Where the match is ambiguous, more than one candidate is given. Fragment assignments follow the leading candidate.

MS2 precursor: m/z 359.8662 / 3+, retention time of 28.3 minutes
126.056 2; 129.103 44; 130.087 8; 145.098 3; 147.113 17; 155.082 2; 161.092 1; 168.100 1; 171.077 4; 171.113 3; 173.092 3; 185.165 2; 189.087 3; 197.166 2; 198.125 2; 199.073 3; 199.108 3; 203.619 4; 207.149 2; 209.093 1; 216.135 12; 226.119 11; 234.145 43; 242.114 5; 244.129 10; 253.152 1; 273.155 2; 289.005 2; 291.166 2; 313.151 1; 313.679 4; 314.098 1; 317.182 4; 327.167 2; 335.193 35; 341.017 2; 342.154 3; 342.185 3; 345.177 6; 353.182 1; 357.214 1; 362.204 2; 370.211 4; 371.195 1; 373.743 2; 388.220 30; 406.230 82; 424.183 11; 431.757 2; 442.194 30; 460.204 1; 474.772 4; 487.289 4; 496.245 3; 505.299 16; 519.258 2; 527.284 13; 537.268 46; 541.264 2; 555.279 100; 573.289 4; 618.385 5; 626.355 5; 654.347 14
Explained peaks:
y1-H2O 129.103
y1-NH3 130.087
AT-CO internal 145.098
y1 147.113
AT-H2O internal 155.082
y3^2 168.100
VA internal 171.113
AT internal 173.092
a2 189.087
b2-H2O 199.073
y4^2 203.619
y2-H2O 216.135
y2 234.145
DK internal 244.129
y5^2 253.152
b3-H2O 314.098
y3-H2O 317.182
y3 335.193
DKL internal 357.214
y7^2 373.743
y4-H2O 388.220
y4 406.230
b4-H2O 442.194
b4 460.204
y9^2 474.772
y5-H2O 487.289
y5 505.299
b5-H2O 555.279
b5 573.289
y6 618.385
b6-H2O 654.347
Matches:
* ESDKLVATSK (confidence 99%)
Modified residues: none
Chemical formula: C45H80N12O18
Share of listed intensity explained: 76%
Organism: Homo sapiens
Observed mass: 1076.577 Da
Order taken from the database: S2-D3

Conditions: The sample material stems from Homo sapiens. Protease used: trypsin. MS/MS fragmentation: HCD.